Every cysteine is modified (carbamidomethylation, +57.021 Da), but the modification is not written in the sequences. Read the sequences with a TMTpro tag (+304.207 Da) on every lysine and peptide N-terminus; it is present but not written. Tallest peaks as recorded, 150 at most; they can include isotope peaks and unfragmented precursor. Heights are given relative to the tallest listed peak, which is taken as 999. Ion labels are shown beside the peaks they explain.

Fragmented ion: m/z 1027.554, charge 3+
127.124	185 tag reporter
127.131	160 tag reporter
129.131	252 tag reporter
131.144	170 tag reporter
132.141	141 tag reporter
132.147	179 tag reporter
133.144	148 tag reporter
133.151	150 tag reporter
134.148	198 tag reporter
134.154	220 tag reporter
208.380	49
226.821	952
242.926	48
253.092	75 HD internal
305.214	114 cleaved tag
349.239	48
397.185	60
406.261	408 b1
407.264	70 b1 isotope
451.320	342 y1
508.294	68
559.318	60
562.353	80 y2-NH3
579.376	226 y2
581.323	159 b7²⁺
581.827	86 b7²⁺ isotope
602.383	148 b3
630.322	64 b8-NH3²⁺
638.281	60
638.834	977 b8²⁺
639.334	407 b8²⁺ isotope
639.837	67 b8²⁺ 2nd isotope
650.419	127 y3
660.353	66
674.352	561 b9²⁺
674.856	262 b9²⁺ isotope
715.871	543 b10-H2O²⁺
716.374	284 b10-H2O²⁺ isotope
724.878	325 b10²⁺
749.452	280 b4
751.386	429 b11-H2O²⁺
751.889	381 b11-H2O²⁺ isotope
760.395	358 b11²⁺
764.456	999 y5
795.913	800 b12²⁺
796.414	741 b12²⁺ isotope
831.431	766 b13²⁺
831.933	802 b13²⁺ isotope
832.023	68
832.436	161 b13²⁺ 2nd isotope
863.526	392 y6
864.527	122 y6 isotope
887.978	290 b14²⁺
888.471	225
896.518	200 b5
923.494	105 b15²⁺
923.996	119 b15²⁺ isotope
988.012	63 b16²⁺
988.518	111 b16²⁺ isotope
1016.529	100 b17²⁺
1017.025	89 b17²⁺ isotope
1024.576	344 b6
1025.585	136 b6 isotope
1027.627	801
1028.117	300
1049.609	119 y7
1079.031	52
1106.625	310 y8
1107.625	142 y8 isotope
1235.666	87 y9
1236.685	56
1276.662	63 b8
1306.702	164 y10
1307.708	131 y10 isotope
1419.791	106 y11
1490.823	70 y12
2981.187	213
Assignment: TPVFFQHDATAAALAEGWVGGAQK (confident)
Modified residues: only the fixed ones
Chemical formula: C129[13C]14H216N32[15N]4O39
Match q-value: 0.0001
Species: Bdellovibrio bacteriovorus
Stretches of unproven order: P2-V3

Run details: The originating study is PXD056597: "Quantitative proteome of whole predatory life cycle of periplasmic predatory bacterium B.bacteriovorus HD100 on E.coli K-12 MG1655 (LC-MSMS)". Origin (species): Bdellovibrio bacteriovorus HD100. Sample details: strain: HD100 and K-12 MG1655; material: cell pellet; genotype: wild type; medium: Ca/HEPES buffer. Digestion of the proteins employed trypsin. Instrument | Orbitrap Fusion Lumos.